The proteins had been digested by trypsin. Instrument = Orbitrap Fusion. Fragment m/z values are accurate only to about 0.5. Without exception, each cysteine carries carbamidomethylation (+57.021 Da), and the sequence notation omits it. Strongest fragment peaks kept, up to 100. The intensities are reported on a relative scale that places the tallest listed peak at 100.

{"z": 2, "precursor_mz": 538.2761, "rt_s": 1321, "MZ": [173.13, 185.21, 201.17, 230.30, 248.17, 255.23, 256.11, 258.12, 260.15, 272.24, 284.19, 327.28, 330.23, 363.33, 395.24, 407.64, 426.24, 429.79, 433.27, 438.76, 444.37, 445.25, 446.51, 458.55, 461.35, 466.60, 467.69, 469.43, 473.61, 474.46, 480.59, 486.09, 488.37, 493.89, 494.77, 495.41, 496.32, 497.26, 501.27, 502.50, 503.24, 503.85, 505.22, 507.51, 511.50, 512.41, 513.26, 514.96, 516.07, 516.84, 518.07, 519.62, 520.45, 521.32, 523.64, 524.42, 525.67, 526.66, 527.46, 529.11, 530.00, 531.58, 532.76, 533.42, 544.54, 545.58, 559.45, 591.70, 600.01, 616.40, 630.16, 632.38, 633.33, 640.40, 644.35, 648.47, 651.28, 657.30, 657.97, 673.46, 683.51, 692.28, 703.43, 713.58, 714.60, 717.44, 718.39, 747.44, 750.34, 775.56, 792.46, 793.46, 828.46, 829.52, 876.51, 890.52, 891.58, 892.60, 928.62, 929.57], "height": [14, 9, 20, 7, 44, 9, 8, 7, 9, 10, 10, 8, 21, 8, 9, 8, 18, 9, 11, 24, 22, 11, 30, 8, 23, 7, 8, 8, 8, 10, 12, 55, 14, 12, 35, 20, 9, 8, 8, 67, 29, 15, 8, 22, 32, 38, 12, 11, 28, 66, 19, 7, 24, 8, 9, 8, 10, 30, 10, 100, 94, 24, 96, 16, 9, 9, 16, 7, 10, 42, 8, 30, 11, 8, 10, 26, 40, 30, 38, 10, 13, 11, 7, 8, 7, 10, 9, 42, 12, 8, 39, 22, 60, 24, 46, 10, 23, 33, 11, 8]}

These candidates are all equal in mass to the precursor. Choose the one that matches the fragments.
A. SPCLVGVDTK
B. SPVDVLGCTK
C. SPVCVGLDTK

Option C.

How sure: 0.99
Assignments: {"b2+": 185.21, "y2-H2O+": 230.30, "y2+": 248.17, "b3+": 284.19, "y3+": 363.33, "b4-H2O+": 426.24, "b4+": 444.37, "y8++": 446.51, "y9++": 494.77, "parent-H2O++": 529.11, "y5+": 533.42, "y6+": 632.38, "y6+ 13C": 633.33, "y7+": 792.46, "y7+ 13C": 793.46, "b8+": 828.46, "b8+ 13C": 829.52, "y8+": 891.58}